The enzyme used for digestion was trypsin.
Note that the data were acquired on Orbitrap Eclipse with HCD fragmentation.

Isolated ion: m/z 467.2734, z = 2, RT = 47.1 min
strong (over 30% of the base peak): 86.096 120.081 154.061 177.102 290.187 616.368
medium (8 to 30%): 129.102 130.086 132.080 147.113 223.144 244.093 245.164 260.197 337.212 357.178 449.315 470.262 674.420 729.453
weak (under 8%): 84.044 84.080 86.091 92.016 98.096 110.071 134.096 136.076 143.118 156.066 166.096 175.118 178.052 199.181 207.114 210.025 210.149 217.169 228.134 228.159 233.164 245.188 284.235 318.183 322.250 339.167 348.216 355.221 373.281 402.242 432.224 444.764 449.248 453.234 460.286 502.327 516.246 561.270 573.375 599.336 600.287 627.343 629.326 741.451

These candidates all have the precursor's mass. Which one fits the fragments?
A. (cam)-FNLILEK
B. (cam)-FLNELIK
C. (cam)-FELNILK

B fits best. b and y ions that find a matching peak: 4 for A, 9 for B and 5 for C.

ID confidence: 85%
Annotation: 84.044 (immonium E-H2O) | 84.080 (immonium K-NH3) | 86.096 (immonium L/I) | 120.081 (immonium F) | 129.102 (y(1)-H2O) | 130.086 (y(1)-NH3) | 147.113 (y(1)) | 177.102 (a(1)) | 228.134 (internal LN) | 244.093 (internal NE) | 260.197 (y(2)) | 290.187 (a(2)) | 318.183 (b(2)) | 339.167 (internal LNE-H2O) | 357.178 (internal LNE) | 373.281 (y(3)) | 432.224 (b(3)) | 470.262 (internal LNEL) | 502.327 (y(4)) | 561.270 (b(4)) | 599.336 (y(5)-NH3) | 616.368 (y(5)) | 729.453 (y(6))